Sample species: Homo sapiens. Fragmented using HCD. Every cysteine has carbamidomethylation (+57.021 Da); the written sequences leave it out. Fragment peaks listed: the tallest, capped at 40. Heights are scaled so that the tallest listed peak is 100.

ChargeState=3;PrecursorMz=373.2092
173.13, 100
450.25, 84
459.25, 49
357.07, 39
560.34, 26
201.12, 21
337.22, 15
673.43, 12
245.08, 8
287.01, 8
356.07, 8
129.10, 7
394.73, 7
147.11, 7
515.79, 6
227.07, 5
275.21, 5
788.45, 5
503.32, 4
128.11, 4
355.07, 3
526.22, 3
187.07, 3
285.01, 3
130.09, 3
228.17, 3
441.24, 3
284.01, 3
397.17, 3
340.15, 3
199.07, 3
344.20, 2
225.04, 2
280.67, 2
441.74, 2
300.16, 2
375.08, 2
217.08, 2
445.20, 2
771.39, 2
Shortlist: {"SIEDLGEVKK": "99%"}
PTMs: none | Elemental formula: C48H84N12O18 | Calculated mass: 1116.6027 Da | Matched intensity: 81% | Bonds covered: 8 of 9 | From protein: Density-regulated protein (DENR, O43583) | Organism: Homo sapiens
What each peak is: 129.10 y1-H2O; 130.09 y1-NH3; 147.11 y1; 173.13 a2; 187.07 GE internal; 201.12 b2; 217.08 ED-CO internal; 227.07 ED-H2O internal; 228.17 VK internal; 245.08 ED internal; 275.21 y2; 280.67 y5 2+; 300.16 LGE internal; 337.22 y6 2+; 344.20 y9 3+; 394.73 y7 2+; 445.20 b4; 450.25 y8-H2O 2+; 459.25 y8 2+; 503.32 y4; 515.79 y9 2+; 560.34 y5; 673.43 y6; 788.45 y7